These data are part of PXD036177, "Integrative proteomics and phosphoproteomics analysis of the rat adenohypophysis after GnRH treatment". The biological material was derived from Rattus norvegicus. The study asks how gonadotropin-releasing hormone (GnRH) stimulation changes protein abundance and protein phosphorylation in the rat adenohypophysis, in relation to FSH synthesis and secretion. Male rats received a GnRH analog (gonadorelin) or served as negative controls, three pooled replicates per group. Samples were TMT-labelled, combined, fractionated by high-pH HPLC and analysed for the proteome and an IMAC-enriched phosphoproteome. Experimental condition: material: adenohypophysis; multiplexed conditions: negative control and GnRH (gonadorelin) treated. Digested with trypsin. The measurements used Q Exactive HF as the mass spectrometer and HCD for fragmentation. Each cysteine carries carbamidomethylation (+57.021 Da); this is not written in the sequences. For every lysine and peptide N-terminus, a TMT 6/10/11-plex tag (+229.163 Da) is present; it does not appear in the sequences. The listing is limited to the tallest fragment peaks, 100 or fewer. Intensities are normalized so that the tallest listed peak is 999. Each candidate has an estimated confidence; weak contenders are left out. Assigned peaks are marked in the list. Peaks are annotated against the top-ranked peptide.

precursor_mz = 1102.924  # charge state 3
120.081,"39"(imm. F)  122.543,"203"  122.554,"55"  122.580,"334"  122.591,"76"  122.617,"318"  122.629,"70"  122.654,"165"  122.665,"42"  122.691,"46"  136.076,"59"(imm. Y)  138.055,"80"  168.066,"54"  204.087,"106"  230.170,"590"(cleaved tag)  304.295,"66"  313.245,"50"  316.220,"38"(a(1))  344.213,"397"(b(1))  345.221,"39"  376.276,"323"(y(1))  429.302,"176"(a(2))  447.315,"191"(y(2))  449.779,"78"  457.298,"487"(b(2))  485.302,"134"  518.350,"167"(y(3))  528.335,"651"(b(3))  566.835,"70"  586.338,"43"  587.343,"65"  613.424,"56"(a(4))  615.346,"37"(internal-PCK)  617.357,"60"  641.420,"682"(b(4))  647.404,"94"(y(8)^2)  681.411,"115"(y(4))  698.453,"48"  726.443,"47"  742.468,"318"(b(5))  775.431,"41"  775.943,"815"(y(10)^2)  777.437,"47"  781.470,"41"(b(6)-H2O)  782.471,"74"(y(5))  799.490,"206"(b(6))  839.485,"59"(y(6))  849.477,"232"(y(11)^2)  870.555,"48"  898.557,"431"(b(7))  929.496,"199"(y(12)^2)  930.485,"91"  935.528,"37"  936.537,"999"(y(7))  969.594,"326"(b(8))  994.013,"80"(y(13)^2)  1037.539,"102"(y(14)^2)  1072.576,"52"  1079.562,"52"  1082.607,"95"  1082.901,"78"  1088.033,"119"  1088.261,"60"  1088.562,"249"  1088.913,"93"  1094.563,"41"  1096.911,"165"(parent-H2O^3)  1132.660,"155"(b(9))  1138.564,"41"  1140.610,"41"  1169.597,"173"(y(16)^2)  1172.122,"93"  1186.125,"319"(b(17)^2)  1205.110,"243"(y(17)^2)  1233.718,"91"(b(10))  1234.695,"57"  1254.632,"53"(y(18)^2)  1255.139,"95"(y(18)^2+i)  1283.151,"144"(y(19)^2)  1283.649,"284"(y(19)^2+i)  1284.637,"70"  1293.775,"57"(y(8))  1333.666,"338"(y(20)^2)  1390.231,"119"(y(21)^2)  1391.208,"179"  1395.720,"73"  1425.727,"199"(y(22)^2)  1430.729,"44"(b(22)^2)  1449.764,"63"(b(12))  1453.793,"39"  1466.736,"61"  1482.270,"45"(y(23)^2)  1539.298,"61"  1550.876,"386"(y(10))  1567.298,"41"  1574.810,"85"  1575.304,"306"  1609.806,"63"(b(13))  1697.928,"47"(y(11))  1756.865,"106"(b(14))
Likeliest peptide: NIAITGVAYTSECFPCKPGTYAAK
Confidence: very strong, 99%
Calculated monoisotopic mass: 3305.7397 Da
Cleavages seen: 22 of 23